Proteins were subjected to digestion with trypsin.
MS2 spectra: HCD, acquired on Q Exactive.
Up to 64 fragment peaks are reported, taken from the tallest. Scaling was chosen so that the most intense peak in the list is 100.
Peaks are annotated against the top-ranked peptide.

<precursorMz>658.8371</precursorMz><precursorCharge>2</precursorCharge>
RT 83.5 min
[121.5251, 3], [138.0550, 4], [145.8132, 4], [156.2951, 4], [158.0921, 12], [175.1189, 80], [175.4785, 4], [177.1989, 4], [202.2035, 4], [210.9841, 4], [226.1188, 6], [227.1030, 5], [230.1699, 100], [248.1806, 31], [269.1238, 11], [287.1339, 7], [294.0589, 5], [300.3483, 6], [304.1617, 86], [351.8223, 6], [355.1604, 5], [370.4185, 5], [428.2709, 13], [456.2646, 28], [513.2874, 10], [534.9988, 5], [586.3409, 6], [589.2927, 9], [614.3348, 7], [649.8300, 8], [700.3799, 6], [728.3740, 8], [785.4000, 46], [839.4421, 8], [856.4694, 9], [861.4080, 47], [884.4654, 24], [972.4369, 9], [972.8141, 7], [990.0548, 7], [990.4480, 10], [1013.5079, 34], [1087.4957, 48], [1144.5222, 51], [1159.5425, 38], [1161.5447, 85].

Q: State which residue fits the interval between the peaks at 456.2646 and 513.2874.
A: The observed gap, 57.0228, agrees with the residue mass of glycine (G), 57.0215.

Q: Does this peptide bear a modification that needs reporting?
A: Yes. Modification entry: a TMT 6/10/11-plex tag on the N-terminus.

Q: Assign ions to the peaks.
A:
ion	m/z
y1 +R	175.12
y2 +E	304.16
y5 +GVE	589.29
y8 +GTN	861.41
y9 +E	990.45
b2 +[+229.1629]-PE	456.26
b3 +G	513.29
b4 +T	614.33
b5 +N	728.37
b6 +G	785.40
b7 +V	884.47
b8 +E	1013.51
y1-NH3	158.09
y2-NH3	287.13
y9-H2O	972.44
a2	428.27
a4	586.34
a5	700.38
a7	856.47
p-H2O²⁺	649.83
tag ion	230.17

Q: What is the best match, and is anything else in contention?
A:
  [+229.1629]-PEGTNGVEER | secure, 99%

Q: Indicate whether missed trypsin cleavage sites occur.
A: Zero missed sites.

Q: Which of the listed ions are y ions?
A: y1, y2, y5, y8 and y9.